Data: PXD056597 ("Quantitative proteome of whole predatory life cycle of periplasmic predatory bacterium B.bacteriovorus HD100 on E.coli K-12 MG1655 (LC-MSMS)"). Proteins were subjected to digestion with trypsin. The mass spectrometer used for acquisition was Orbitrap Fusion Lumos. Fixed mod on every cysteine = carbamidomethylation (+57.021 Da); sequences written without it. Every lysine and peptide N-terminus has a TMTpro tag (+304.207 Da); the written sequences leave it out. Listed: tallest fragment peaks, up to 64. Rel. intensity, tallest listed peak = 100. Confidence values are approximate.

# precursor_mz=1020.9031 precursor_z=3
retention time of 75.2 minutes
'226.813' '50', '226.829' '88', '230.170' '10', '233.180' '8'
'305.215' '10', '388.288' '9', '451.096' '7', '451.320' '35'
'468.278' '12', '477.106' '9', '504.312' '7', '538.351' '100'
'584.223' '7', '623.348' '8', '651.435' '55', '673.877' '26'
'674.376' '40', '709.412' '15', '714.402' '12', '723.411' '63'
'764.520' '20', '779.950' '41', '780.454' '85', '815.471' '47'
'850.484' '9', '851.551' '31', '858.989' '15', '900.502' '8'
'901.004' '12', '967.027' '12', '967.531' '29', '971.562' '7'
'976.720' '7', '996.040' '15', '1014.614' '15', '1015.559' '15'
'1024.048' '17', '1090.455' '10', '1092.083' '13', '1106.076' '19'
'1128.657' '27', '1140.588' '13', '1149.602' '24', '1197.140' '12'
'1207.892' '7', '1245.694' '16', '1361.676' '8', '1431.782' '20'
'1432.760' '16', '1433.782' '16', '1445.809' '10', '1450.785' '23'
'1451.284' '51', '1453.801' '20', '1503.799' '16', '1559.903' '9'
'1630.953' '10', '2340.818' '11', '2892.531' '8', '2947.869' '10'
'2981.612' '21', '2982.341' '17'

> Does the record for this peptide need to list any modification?
None to report.

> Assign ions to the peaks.
cleaved tag at 305.215, y1 at 451.320, b1 at 468.278, y2 at 538.351, b5^2 at 623.348, y3 at 651.435, b6^2 at 673.877, b6^2 13C at 674.376, b7-H2O^2 at 714.402, b7^2 at 723.411, y4 at 764.520, b8^2 at 779.950, b9^2 at 815.471, y5 at 851.551, b10^2 at 858.989, b11-H2O^2 at 900.502, b11-NH3^2 at 901.004, b12^2 at 967.027, b12^2 13C at 967.531, y6 at 1014.614, b14^2 at 1024.048, y8 at 1128.657, b16-NH3^2 at 1140.588, b5 at 1245.694, b7 at 1445.809

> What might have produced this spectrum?
YSKEETVLASTDGGYSLISK
ID confidence: near certain, 99%
Alternative assignments: none close